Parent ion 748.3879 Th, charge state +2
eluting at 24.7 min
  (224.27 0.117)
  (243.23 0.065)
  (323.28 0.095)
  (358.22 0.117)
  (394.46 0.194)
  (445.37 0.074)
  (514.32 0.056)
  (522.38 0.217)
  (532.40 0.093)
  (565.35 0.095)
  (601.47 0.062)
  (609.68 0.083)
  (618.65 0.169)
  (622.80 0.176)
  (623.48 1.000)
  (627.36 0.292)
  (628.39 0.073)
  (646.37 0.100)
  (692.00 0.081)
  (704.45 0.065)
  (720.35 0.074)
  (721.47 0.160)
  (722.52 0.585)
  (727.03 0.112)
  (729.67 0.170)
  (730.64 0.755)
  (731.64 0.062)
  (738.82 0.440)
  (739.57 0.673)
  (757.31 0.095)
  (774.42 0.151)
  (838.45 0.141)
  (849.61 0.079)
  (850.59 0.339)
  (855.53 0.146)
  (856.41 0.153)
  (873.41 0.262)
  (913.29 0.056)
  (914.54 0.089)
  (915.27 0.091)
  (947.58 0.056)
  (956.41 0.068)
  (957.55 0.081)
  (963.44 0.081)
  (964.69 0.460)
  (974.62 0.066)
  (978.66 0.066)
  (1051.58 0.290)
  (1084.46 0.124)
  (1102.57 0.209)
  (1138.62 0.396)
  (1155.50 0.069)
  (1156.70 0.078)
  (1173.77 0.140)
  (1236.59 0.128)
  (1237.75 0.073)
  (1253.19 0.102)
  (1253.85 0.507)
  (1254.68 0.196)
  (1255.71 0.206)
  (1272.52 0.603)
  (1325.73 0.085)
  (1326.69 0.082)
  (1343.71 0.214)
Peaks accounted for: 224.27 y2+; 323.28 y3+; 394.46 y4+; 522.38 y5+; 623.48 y6+; 722.52 y7+; 850.59 y8+; 964.69 y9+; 1051.58 y10+; 1138.62 y11+; 1253.85 y12+; 627.36 y12++; 692.00 y13++; 243.23 b2+; 358.22 b3+; 445.37 b4+; 532.40 b5+; 646.37 b6+; 774.42 b7+; 873.41 b8+; 974.62 b9+; 1102.57 b10+; 1343.71 b13+; 704.45 y7-H2O+; 947.58 y9-NH3+; 514.32 b5-H2O+; 757.31 b7-NH3+; 855.53 b8-H2O+; 856.41 b8-NH3+; 956.41 b9-H2O+; 957.55 b9-NH3+; 1084.46 b10-H2O+; 1155.50 b11-H2O+; 1156.70 b11-NH3+; 1255.71 b12-NH3+; 1325.73 b13-H2O+; 739.57 precursor-H2O++
Interpretation: LEDSSNQVTQAVAK(+6) (99%)
Mods: a heavy SILAC label on K14
Precursor error: -0.6 ppm
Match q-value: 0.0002
Protein: Utrophin (Utrn, E9Q6R7)
Residues: 628-641
Organism: Mus musculus
Residues whose order the peaks leave open: none

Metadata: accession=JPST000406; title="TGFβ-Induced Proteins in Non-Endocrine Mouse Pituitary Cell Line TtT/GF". The sample was taken from Mus musculus. Experimental condition: strain: TtT/GF; material: cultured cells; silac mix: vehicle (light) and TGFβ (heavy); fraction: fraction 2. Proteolysis: trypsin. MS instrument: LTQ Orbitrap. Fragment masses are of low resolution, good to about 0.5 m/z.